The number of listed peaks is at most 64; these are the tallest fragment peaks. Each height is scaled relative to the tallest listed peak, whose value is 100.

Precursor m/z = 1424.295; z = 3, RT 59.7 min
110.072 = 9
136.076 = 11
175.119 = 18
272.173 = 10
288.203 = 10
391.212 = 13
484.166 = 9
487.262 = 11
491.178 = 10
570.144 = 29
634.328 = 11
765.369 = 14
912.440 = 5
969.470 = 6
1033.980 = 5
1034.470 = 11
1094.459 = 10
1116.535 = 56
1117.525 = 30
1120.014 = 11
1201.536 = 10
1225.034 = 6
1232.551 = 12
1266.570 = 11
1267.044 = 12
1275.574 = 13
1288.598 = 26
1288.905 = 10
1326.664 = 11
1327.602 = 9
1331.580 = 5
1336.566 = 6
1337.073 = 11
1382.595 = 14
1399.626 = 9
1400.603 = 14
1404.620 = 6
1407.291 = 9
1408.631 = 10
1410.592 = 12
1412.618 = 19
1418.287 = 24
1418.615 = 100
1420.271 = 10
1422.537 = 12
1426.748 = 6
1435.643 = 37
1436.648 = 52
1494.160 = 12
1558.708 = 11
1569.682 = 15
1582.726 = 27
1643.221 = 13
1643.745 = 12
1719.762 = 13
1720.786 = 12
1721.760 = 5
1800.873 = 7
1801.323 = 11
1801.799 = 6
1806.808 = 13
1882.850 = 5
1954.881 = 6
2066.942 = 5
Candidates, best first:
  QYDTYGEEGLKDGHQSSHGDIFSHFFGDFGFMFGGTPR (high, 99%)
Chemical formula: C193H260N50O60S
Explained intensity: 66%
Species: Homo sapiens
Measured neutral mass: 4269.863 Da
Order not fixed by the main ion series: Q1-D3, T4-E8, G9-K11, G13-Q15, S16-H18, G19-D20, I21-F22, G27-D28, G34-T36
Peak identities:
175.119: y1
272.173: y2
487.262: y5
634.328: y6
765.369: y7
912.440: y8
969.470: y9
1116.535: y10
1288.598: y12
1435.643: y13
1582.726: y14
1719.762: y15
1806.808: y16
2066.942: y18
1033.980: y18++
1120.014: y20++
1275.574: y23++
1436.648: y26++
1494.160: y27++
1643.221: y30++
1288.905: y35+++
1399.626: b12
1721.760: b15
1418.615: b25++
1267.044: y23-NH3++
491.178: b4-NH3
1266.570: b11-H2O
1382.595: b12-NH3
1094.459: b20-NH3++
1336.566: b24-NH3++
1569.682: b28-NH3++
1418.287: p-H2O+++
110.072: imm(H)
136.076: imm(Y)
1337.073: b24-NH3++ isotope

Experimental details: The analysed material came from Homo sapiens. The protein sample was treated with trypsin for digestion. Fragmentation | HCD.